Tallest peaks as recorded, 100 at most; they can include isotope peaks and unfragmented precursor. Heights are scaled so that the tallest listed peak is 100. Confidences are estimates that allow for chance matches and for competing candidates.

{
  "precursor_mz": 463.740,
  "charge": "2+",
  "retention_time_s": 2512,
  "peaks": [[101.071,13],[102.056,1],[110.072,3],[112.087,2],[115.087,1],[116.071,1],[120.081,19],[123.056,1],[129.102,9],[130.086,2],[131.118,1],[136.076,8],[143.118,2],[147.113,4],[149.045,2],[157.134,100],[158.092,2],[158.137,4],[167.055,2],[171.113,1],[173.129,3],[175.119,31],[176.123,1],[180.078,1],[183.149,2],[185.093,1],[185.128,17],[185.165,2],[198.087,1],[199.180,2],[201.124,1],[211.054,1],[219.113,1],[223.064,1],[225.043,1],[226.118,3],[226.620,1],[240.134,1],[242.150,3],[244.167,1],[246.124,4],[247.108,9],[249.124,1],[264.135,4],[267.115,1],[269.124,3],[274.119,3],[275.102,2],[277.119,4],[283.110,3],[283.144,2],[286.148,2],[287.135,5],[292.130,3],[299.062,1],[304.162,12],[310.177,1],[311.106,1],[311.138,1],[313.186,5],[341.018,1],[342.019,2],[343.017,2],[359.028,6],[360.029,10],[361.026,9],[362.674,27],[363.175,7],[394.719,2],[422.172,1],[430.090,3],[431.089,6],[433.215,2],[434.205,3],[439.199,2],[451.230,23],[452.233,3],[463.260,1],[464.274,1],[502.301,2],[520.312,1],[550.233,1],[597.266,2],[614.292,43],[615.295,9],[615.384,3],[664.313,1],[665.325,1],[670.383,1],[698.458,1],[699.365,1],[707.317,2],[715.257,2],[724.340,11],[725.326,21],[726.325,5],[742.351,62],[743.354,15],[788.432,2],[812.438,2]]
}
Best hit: AIQYFER
Confidence: very strong
Modified residues: none
Molecular formula: C43H63N11O12
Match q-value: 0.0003
Source protein: Intraflagellar transport protein 88 homolog (Ift88, Q61371)
Protein positions: 639-645
Taxon: Mus musculus
Measured neutral mass: 925.465 Da
Order taken from the database: A1-I2
Assigned peaks: 175.12 -> y1+ | 304.16 -> y2+ | 451.23 -> y3+ | 614.29 -> y4+ | 742.35 -> y5+ | 185.13 -> b2+ | 313.19 -> b3+ | 158.09 -> y1-NH3+ | 286.15 -> y2-H2O+ | 287.14 -> y2-NH3+ | 433.22 -> y3-H2O+ | 434.21 -> y3-NH3+ | 597.27 -> y4-NH3+ | 724.34 -> y5-H2O+ | 725.33 -> y5-NH3+ | 362.67 -> y5-H2O++ | 157.13 -> a2+ | 242.15 -> internal IQ | 249.12 -> internal FE-CO | 264.14 -> internal QY-CO | 277.12 -> internal FE | 283.14 -> internal YF-CO | 292.13 -> internal QY | 311.14 -> internal YF | 439.20 -> internal QYF | 101.07 -> immonium Q | 102.06 -> immonium E | 112.09 -> immonium R-NH3 | 120.08 -> immonium F | 136.08 -> immonium Y | 158.14 -> a2+ 13C | 176.12 -> y1+ 13C | 363.18 -> y5-H2O++ 13C | 452.23 -> y3+ 13C | 615.30 -> y4+ 13C | 726.33 -> y5-NH3+ 13C | 743.35 -> y5+ 13C

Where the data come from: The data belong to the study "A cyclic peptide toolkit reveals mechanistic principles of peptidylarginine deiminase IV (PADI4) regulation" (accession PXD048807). Species: Mus musculus. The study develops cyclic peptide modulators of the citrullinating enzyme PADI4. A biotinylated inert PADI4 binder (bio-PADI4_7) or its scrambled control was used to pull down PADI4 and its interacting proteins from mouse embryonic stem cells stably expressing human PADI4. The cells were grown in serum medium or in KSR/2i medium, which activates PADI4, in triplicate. The protease here was trypsin. The fragmentation method was HCD, and the measurements were made on Q Exactive.